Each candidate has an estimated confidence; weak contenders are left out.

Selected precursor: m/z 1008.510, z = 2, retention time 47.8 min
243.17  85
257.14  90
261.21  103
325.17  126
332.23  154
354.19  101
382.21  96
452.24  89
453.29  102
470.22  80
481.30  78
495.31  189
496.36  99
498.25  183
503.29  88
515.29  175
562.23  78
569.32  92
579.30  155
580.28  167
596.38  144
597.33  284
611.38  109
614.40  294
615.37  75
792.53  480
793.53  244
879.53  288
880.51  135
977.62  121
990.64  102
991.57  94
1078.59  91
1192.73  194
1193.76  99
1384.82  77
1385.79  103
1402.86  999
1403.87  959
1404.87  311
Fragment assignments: y2-H2O at 243.17; y2 at 261.21; y3 at 332.23; y4 at 495.31; b5-NH3 at 498.25; b5 at 515.29; b6-H2O at 596.38; b6-NH3 at 597.33; b6 at 614.40; b6 isotope at 615.37; y7 at 792.53; y7 isotope at 793.53; y8 at 879.53; y8 isotope at 880.51; y9-NH3 at 990.64; y10 at 1078.59; y11 at 1192.73; y11 isotope at 1193.76; y13-H2O at 1384.82; y13-NH3 at 1385.79; y13 at 1402.86; y13 isotope at 1403.87
Peptide candidates: {"GSQQNVPINAQSPSLYANK": 0.99}
Mods: none
Molecular formula: C86H138N26O30
Calculated mass: 2015.0072 Da
Explained intensity: 72%
Bond coverage: 9 of 18
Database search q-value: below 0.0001
From protein: Uncharacterized protein (TGME49_292950, A0A125YMU5)
Protein's organism: Toxoplasma gondii

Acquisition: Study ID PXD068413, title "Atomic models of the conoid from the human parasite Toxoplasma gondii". Origin (species): Toxoplasma gondii. Peptides were produced with trypsin as the protease. Data acquired on Orbitrap Eclipse. Expect fragment mass errors of up to 0.5 m/z.